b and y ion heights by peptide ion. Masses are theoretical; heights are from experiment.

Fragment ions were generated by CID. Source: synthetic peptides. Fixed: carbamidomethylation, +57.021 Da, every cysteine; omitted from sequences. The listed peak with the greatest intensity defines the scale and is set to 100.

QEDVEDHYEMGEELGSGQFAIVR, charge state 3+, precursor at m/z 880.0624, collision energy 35
274.187(6) <y2>
367.221(2) <y6^2+>
373.135(5) <b3>
387.271(15) <y3>
427.170(1) <b7^2+>
439.248(2) <y8^2+>
458.309(11) <y4>
467.759(4) <y9^2+>
472.204(4) <b4>
508.701(2) <b8^2+>
524.301(9) <y10^2+>
573.223(8) <b9^2+>
588.822(8) <y11^2+>
601.246(5) <b5>
605.377(28) <y5>
638.743(7) <b10^2+>
653.344(8) <y12^2+>
667.254(5) <b11^2+>
681.854(6) <y13^2+>
716.273(6) <b6>
731.775(13) <b12^2+>
733.436(21) <y6>
747.375(13) <y14^2+>
790.457(41) <y7>
796.296(69) <b13^2+>
811.896(18) <y15^2+>
852.838(100) <b14^2+>
853.332(74) <b7>
877.489(1) <y8>
893.427(6) <y16^2+>
924.865(40) <b16^2+>
934.510(84) <y9>
953.376(12) <b17^2+>
961.957(8) <y17^2+>
1016.396(7) <b8>
1017.405(25) <b18^2+>
1019.470(12) <y18^2+>
1047.595(33) <y10>
1083.992(2) <y19^2+>
1090.939(12) <b19^2+>
1126.458(46) <b20^2+>
1133.526(8) <y20^2+>
1145.438(7) <b9>
1176.637(15) <y11>
1183.000(24) <b21^2+>
1191.039(6) <y21^2+>
1232.534(20) <b22^2+>
1255.561(1) <y22^2+>
1276.479(12) <b10>
1305.680(4) <y12>
1333.500(5) <b11>
1362.701(8) <y13>
1493.742(2) <y14>
1591.585(2) <b13>

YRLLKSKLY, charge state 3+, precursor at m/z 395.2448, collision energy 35
182.081(31) <y1>
217.132(2) <b3^2+>
255.650(2) <y4^2+>
273.674(1) <b4^2+>
295.165(8) <y2>
320.172(13) <b2>
337.721(8) <b5^2+>
376.239(7) <y6^2+>
381.237(3) <b6^2+>
423.260(3) <y3>
433.256(45) <b3>
445.285(41) <b7^2+>
501.827(91) <b8^2+>
510.292(100) <y4>
546.340(62) <b4>
638.387(16) <y5>
674.435(8) <b5>

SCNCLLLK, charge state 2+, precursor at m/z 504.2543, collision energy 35
147.113(6) <y1>
248.070(26) <b2>
260.197(19) <y2>
362.113(4) <b3>
373.281(13) <y3>
460.738(15) <y7^2+>
486.365(17) <y4>
522.144(2) <b4>
635.228(4) <b5>
646.396(15) <y5>
748.312(9) <b6>
760.439(100) <y6>
861.396(17) <b7>

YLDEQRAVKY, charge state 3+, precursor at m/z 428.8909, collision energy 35
182.081(1) <y1>
277.155(9) <b2>
382.724(6) <y6^2+>
392.182(1) <b3>
438.714(1) <b7^2+>
447.246(5) <y7^2+>
504.759(100) <y8^2+>
561.301(25) <y9^2+>

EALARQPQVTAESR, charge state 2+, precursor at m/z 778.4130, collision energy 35
262.151(20) <y2>
314.171(1) <b3>
391.194(2) <y3>
462.231(4) <y4>
497.277(2) <b9^2+>
541.309(14) <b5>
563.278(8) <y5>
586.313(3) <y10^2+>
621.831(2) <y11^2+>
662.347(7) <y6>
669.368(13) <b6>
678.373(3) <y12^2+>
713.892(100) <y13^2+>
766.421(1) <b7>
790.405(2) <y7>
887.458(54) <y8>
894.479(6) <b8>
993.548(12) <b9>
1015.517(22) <y9>
1094.595(7) <b10>
1165.632(11) <b11>
1294.675(55) <b12>
1381.707(8) <b13>